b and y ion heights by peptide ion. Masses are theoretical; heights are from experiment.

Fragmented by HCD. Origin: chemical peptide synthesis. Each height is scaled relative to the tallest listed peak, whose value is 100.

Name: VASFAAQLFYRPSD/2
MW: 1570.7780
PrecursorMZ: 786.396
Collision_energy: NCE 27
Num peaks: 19
171.113 13 b2
258.145 14 b3
318.130 25 y3
405.213 20 b4
474.231 24 y4
476.250 25 b5
547.287 5 b6
637.294 25 y5
675.346 4 b7
784.362 48 y6
788.430 5 b8
897.446 31 y7
1025.505 25 y8
1096.542 100 y9
1098.562 9 b10
1167.579 76 y10
1254.663 20 b11
1314.648 4 y11
1401.680 7 y12

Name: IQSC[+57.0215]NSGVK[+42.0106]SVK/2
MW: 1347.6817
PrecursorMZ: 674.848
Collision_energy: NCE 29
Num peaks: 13
147.113 5 y1
242.150 41 b2
246.181 2 y2
329.182 2 b3
333.213 15 y3
503.319 10 y4
554.277 5 y10^2
618.306 16 y11^2
659.409 13 y6
746.441 13 y7
860.484 19 y8
1020.514 16 y9
1107.546 100 y10

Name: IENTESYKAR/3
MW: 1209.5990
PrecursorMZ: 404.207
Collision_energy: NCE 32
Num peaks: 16
175.119 22 y1
243.134 14 b2
246.156 27 y2
269.161 2 y4^2
312.677 12 y5^2
374.251 28 y3
377.198 7 y6^2
427.722 24 y7^2
458.225 2 b4
484.743 23 y8^2
537.314 33 y4
549.265 16 y9^2
624.346 100 y5
753.389 59 y6
854.437 37 y7
968.480 2 y8

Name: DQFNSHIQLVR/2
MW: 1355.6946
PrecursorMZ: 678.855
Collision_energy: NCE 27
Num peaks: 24
175.119 44 y1
244.093 98 b2
274.187 17 y2
383.240 7 y6^2
387.271 24 y3
391.161 19 b3
426.756 6 y7^2
483.778 26 y8^2
505.204 8 b4
515.330 61 y4
542.265 2 b9^2
557.312 100 y9^2
592.236 12 b5
621.341 73 y10^2
628.414 45 y5
729.295 25 b6
765.473 43 y6
842.379 25 b7
852.505 53 y7
966.548 57 y8
970.438 13 b8
1083.522 11 b9
1113.616 47 y9
1182.590 20 b10

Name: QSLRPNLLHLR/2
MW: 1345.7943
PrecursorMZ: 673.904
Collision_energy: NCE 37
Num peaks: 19
175.119 99 y1
216.098 15 b2
288.203 13 y2
405.235 6 b7^2
425.262 16 y3
431.767 12 y7^2
461.777 5 b8^2
485.283 16 b4
530.307 11 b9^2
538.346 7 y4
566.359 5 y9^2
651.430 8 y5
696.379 6 b6
765.473 8 y6
809.463 17 b7
862.526 100 y7
922.547 59 b8
1059.606 16 b9
1172.690 10 b10

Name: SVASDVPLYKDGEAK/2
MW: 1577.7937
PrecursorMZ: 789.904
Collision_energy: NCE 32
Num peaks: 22
147.113 5 y1
187.108 34 b2
218.150 10 y2
258.145 17 b3
345.177 9 b4
404.214 10 y4
460.204 21 b5
510.772 18 y9^2
519.241 9 y5
559.272 5 b6
560.306 5 y10^2
647.336 10 y6
661.335 3 y12^2
696.854 9 y13^2
810.399 13 y7
923.483 5 y8
1020.536 100 y9
1119.604 9 y10
1175.594 3 b11
1234.631 6 y11
1321.663 7 y12
1392.701 11 y13

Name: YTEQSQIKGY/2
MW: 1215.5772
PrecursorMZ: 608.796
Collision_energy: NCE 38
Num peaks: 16
182.081 20 y1
239.103 15 y2
265.118 26 b2
367.198 100 y3
394.161 3 b3
412.219 7 y7^2
480.282 25 y4
522.219 4 b4
608.340 7 y5
609.251 2 b5
695.372 20 y6
737.310 2 b6
823.431 8 y7
952.473 14 y8
1035.510 3 b9
1053.521 11 y9

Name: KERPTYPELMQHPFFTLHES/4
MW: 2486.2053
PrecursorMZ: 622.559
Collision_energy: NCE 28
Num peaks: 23
106.050 23 y1
235.092 15 y2
372.151 23 y3
388.208 15 b6^2
436.735 8 b7^2
489.240 46 y8^2
501.256 15 b8^2
504.254 8 b12^3
557.798 31 b9^2
571.608 46 y14^3
586.283 8 y5
623.318 100 b10^2
668.333 8 b16^3
687.348 23 b11^2
733.352 15 y6
743.861 15 y12^2
755.877 38 b12^2
775.410 23 b6
787.044 15 y19^3
856.909 23 y14^2
880.420 15 y7
977.473 15 y8
1058.538 8 b17^2

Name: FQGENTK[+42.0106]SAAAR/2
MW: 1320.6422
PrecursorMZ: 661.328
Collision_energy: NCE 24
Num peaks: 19
175.119 5 y1
246.156 7 y2
276.134 53 b2
317.193 8 y3
333.156 7 b3
388.230 7 y4
462.198 7 b4
475.262 21 y5
523.765 5 y10^2
576.241 3 b5
587.794 14 y11^2
645.368 13 y6
677.289 2 b6
746.416 13 y7
847.394 4 b7
860.458 25 y8
989.501 8 y9
1046.522 100 y10
1147.538 1 b11

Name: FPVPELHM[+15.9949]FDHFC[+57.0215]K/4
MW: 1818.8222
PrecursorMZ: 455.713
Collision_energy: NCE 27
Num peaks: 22
147.113 4 y1
245.128 9 b2
296.139 3 y4^2
307.143 9 y2
344.197 3 b3
379.825 4 y8^3
417.520 8 y9^3
454.212 6 y3
456.213 5 b11^3
492.885 83 y11^3
500.704 4 y7^2
525.908 9 y12^3
558.259 8 y13^3
569.234 10 y8^2
570.292 2 b5
591.271 7 y4
625.776 9 y9^2
690.297 8 y10^2
738.824 100 y11^2
788.358 5 y12^2
853.366 4 y6
1137.460 3 y8

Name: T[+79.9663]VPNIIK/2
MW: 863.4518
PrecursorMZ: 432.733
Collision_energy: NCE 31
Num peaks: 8
147.113 4 y1
260.197 4 y2
292.692 26 y5^2
342.226 2 y6^2
373.281 5 y3
487.324 6 y4
584.377 100 y5
683.445 11 y6